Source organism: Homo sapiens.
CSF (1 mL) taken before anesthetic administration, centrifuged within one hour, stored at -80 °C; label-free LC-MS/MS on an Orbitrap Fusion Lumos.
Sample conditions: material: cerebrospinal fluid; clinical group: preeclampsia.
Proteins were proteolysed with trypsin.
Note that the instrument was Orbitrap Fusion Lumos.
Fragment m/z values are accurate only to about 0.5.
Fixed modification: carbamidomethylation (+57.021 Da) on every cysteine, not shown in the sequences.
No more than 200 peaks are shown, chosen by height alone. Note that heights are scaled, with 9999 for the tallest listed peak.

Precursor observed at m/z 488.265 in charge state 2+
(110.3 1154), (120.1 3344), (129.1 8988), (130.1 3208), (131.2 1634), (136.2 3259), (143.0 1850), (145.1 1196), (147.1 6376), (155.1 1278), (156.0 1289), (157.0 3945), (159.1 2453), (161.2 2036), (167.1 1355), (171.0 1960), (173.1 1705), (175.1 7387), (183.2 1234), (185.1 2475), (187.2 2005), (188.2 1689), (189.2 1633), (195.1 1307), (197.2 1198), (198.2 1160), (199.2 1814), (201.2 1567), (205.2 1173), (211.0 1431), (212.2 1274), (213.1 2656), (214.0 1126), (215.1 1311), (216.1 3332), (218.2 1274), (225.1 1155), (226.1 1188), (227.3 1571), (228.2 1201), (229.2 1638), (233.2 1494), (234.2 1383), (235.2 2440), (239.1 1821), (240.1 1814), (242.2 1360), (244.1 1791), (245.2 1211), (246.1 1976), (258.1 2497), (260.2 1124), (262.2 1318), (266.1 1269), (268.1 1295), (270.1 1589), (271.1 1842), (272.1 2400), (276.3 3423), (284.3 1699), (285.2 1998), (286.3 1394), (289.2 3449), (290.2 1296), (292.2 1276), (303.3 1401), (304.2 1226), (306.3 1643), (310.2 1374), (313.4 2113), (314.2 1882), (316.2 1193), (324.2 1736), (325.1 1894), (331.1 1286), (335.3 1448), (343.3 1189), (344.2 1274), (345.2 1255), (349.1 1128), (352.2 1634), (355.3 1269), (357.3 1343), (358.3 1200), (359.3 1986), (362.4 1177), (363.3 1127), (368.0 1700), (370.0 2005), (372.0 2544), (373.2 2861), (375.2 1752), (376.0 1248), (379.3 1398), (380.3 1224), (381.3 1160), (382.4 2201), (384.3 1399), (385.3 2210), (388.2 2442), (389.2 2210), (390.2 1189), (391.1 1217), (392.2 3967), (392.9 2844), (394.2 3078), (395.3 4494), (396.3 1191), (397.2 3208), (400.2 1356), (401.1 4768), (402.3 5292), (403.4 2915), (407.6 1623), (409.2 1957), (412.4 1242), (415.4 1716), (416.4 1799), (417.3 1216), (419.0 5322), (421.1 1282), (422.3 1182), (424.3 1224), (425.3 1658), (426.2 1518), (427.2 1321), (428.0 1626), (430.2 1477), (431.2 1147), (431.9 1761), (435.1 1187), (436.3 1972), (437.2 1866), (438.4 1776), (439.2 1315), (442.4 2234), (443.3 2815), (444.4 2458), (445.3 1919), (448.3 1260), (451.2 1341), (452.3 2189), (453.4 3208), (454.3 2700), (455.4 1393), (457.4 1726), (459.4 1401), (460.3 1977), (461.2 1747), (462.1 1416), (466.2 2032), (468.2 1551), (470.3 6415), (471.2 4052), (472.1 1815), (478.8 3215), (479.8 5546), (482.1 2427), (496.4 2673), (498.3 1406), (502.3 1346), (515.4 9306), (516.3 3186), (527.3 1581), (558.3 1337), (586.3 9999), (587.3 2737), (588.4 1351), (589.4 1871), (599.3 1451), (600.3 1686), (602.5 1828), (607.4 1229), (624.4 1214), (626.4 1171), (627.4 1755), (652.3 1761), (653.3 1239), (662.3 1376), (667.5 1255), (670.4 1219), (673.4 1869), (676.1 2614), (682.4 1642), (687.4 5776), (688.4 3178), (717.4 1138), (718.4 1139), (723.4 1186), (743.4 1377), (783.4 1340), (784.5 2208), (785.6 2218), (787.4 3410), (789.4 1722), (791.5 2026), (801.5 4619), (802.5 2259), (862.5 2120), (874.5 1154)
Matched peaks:
m/z 147.1: a2
m/z 175.1: b2 or y1
m/z 272.1: b3-NH3
m/z 289.2: y2
m/z 402.3: y3
m/z 515.4: y4
m/z 516.3: y4 iso1
m/z 586.3: y5
m/z 587.3: y5 iso1
m/z 687.4: y6
m/z 688.4: y6 iso1
m/z 801.5: y7
m/z 802.5: y7 iso1
Peptide matches:
1. SSNTALLNR 99%
Monoisotopic mass: 974.5145 Da | Bond coverage: 6 of 8 | Observed mass: 974.515 Da